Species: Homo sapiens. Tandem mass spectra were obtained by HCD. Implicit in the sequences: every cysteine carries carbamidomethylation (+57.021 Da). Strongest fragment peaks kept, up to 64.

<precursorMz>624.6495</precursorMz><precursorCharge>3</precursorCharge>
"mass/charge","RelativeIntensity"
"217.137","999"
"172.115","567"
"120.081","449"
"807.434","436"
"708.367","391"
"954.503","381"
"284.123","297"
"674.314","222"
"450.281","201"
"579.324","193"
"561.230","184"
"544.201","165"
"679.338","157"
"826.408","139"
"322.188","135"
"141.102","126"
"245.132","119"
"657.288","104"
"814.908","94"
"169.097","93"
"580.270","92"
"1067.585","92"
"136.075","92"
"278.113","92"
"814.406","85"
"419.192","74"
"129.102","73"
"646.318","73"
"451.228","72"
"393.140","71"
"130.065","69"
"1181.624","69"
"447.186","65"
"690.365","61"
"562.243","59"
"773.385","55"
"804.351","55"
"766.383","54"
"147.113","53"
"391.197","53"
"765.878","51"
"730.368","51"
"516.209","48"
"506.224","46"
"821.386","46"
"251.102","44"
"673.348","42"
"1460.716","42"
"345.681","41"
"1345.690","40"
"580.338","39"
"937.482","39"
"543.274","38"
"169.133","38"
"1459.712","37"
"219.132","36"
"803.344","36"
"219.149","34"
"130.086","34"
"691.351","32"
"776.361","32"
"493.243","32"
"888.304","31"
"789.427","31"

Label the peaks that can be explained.
147.113 is y1, 450.281 is y3, 579.324 is y4, 708.367 is y5, 807.434 is y6, 954.503 is y7, 1067.585 is y8, 1181.624 is y9, 1459.712 is y11, 730.368 is y11 2+, 765.878 is y12 2+, 814.406 is y13 2+, 543.274 is y13 3+, 245.132 is b2, 129.102 is y1-H2O, 130.086 is y1-NH3, 345.681 is y5-H2O 2+, 789.427 is y6-H2O, 937.482 is y7-NH3, 217.137 is a2, 141.102 is internal PA-CO, 169.097 is internal PA, 278.113 is internal YN, 284.123 is internal PAD, 391.197 is internal YNL, 393.140 is internal DYN, 447.186 is internal PADY, 506.224 is internal DYNL, 561.230 is internal PADYN, 674.314 is internal PADYNL, 120.081 is immonium F, 136.075 is immonium Y, 766.383 is y12 2+ isotope, 814.908 is y13 2+ isotope, 1460.716 is y11 isotope

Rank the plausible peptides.
  MLPADYNLFVEEFRK, 0.99